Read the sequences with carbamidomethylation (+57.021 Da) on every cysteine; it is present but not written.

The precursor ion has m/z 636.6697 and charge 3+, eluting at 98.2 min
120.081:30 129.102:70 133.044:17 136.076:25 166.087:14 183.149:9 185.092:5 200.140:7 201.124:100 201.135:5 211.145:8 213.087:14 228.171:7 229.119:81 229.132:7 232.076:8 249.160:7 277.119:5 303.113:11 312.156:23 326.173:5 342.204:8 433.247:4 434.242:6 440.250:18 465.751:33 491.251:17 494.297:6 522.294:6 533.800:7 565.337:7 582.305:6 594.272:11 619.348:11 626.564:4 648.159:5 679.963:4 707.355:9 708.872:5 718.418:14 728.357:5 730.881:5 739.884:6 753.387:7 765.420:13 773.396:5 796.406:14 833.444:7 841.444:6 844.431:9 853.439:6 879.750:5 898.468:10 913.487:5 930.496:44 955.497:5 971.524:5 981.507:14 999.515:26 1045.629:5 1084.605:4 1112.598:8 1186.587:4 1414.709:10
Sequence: DIDVRELGTICAAKYLA, 99%
Modifications: only the fixed ones | Share of listed intensity explained: 48% | Bonds covered: 10 of 16 | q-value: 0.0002 | Observed mass: 1906.987 Da
Matched peaks: a2+ at 201.12 | b2+ at 229.12 | b9+ at 999.52 | Imm-Y at 136.08 | b9-H2O++ at 491.25 | Imm-C(cam) at 133.04 | y7+ at 796.41 | b9-H2O+ at 981.51 | int(CAA) at 303.11 | y6-NH3+ at 619.35 | b13+ at 1414.71 | b8+ at 898.47 | b15-H2O++ at 844.43 | b10+ at 1112.60 | int(CA) at 232.08 | int(AK) at 200.14 | y5+ at 565.34 | b7+ at 841.44 | int(AAKY) at 434.24 | b15++ at 853.44 | y14+++ at 522.29 | y4+ at 494.30 | a9+ at 971.52 | b6+ at 728.36 | a10+ at 1084.61

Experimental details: The sample comes from Trichoplusia ni. The sample: strain: High Five cells; material: purified recombinant human UBR4/KCMF1/CALM1 complex with copurified insect proteins; extract: HisTrap affinity and size-exclusion purification. enzyme=Asp-N. Peptides were fragmented with HCD and the spectra were recorded on Orbitrap Exploris 480.